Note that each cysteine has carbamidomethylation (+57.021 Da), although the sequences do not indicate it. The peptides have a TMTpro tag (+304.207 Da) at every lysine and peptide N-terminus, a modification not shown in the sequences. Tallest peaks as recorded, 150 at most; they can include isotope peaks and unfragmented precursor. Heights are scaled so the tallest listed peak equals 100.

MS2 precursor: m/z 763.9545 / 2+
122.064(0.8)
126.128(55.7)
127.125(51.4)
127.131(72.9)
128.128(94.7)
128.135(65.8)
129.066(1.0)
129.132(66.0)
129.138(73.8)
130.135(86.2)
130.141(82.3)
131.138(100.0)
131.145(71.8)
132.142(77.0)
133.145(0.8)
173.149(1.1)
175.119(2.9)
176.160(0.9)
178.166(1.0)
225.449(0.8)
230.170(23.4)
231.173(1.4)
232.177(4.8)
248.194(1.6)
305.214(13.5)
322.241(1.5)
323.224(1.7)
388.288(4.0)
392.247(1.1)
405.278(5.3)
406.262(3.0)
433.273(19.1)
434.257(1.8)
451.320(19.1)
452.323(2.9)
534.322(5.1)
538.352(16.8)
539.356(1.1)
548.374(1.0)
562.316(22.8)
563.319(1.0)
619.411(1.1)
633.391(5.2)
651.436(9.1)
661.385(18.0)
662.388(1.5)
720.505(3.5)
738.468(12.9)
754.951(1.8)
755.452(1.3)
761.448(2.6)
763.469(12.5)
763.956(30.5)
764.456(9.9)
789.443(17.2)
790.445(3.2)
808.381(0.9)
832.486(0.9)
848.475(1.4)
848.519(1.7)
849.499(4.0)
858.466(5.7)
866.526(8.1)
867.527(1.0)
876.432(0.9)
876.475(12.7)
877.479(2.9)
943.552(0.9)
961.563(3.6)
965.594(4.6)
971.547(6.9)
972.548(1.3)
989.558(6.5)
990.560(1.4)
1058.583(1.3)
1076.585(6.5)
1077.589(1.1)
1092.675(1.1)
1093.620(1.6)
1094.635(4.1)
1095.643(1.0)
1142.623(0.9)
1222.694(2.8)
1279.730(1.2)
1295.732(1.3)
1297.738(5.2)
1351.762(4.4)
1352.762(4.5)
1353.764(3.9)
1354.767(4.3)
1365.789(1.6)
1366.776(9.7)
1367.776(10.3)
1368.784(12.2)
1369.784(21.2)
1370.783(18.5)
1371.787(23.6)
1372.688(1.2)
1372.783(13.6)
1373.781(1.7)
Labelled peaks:
m/z 451.320: y1 +K
m/z 538.352: y2 +S
m/z 651.436: y3 +L
m/z 738.468: y4 +S
m/z 866.526: y5 +Q
m/z 965.594: y6 +V
m/z 1094.635: y7 +E
m/z 433.273: b1 +Q
m/z 562.316: b2 +E
m/z 661.385: b3 +V
m/z 789.443: b4 +Q
m/z 876.475: b5 +S
m/z 989.558: b6 +L
m/z 1076.585: b7 +S
m/z 848.519: y5-H2O
m/z 849.499: y5-NH3
m/z 858.466: b5-H2O
m/z 971.547: b6-H2O
m/z 1058.583: b7-H2O
m/z 405.278: a1
m/z 534.322: a2
m/z 633.391: a3
m/z 761.448: a4
m/z 848.475: a5
m/z 961.563: a6
m/z 754.951: prec-H2O^2
m/z 763.956: prec^2
m/z 305.214: whole tag
m/z 126.128: reporter
m/z 127.125: reporter
m/z 127.131: reporter
m/z 128.128: reporter
m/z 128.135: reporter
m/z 129.132: reporter
m/z 129.138: reporter
m/z 130.135: reporter
m/z 130.141: reporter
m/z 131.138: reporter
m/z 131.145: reporter
m/z 132.142: reporter
m/z 133.145: reporter
m/z 452.323: y1 iso1
m/z 539.356: y2 iso1
m/z 563.319: b2 iso1
m/z 662.388: b3 iso1
m/z 755.452: prec-H2O^2 iso1
m/z 764.456: prec^2 iso1
m/z 790.445: b4 iso1
m/z 867.527: y5 iso1
m/z 877.479: b5 iso1
m/z 972.548: b6-H2O iso1
m/z 990.560: b6 iso1
m/z 1077.589: b7 iso1
m/z 1095.643: y7 iso1
Candidate peptides:
1) QEVQSLSK (confidence 0.99)
Modifications: only the fixed ones | Calculated mass: 1525.8961 Da | Mass error: -1.1 ppm | Cleavages seen: 7 of 7 | Protein match: Dihydropyrimidinase-related protein 3 (Dpysl3, Q62188) | Organism: Mus musculus | Measured neutral mass: 1525.894 Da | Residues the ladder does not order: none

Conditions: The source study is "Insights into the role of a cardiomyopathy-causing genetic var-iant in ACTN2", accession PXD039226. Sample: Mus musculus. The study asks how the cardiomyopathy-causing Actn2 p.Met228Thr missense variant affects the developing heart, using homozygous mouse embryos, which die before birth. Ventricles from wild-type and homozygous E15.5 embryos (6 per group) were compared by TMT-labelled quantitative proteomics, multiplexed in a single run. Recorded for this sample: strain: C57BL/6J; material: embryonic heart ventricle; time: embryonic day 15.5; multiplexed genotypes: wild type and homozygous Actn2 p.Met228Thr (6 each). Protein digestion was performed with trypsin. Source instrument: Q Exactive HF.